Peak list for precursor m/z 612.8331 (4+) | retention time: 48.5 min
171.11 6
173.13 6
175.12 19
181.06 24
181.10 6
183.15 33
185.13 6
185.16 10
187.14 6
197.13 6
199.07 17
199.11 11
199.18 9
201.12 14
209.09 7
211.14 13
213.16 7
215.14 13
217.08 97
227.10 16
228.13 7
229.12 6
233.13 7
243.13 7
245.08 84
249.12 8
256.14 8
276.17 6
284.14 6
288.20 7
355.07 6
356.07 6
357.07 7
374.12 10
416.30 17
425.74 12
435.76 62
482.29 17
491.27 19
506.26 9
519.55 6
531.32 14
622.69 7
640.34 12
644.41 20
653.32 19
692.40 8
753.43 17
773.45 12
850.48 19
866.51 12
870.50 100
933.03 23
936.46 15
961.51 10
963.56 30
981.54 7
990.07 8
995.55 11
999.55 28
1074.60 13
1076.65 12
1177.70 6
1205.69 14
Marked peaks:
ion	m/z
int TV-CO	173.13
y1	175.12
int PI-CO	183.15
int IT-CO	187.14
int IT-H2O	197.13
int EP-CO	199.11
int TV	201.12
int EP-H2O	209.09
int PI	211.14
int IT	215.14
a2	217.08
int EP	227.10
int DL	229.12
int IE	243.13
b2	245.08
y2	288.20
b3	374.12
y3	416.30
y7²⁺	435.76
y8-H2O²⁺	491.27
y18⁴⁺	519.55
y4	531.32
y5	644.41
y18³⁺	692.40
y6	773.45
y7	870.50
y16²⁺	933.03
y8-H2O	981.54
y8	999.55
Top candidate: DEEPITVRPADLIEPELDKIR
Estimated confidence: very strong, 99%
Competing matches: none
Mods: none
Calculated monoisotopic mass: 2447.2908 Da
Mass error: +5.1 ppm
Cleavages seen: 11 of 20
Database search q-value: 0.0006
Source protein: Conserved carboxylase region (Cthe_0701, A3DDA7)
Residues: 394-414
Observed mass: 2447.303 Da
Order not shown by the fragments: D1-E2, P4-I5, T6-I13

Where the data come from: Experimental condition: organism: SEM1b microbial consortium (Ruminiclostridium thermocellum, Coprothermobacter proteolyticus, Methanothermobacter thermautotrophicus and others); material: cells from culture; medium: spruce cellulose medium; time: 23 h. Protease used: trypsin. Spectra were acquired by HCD fragmentation; the instrument was Q Exactive.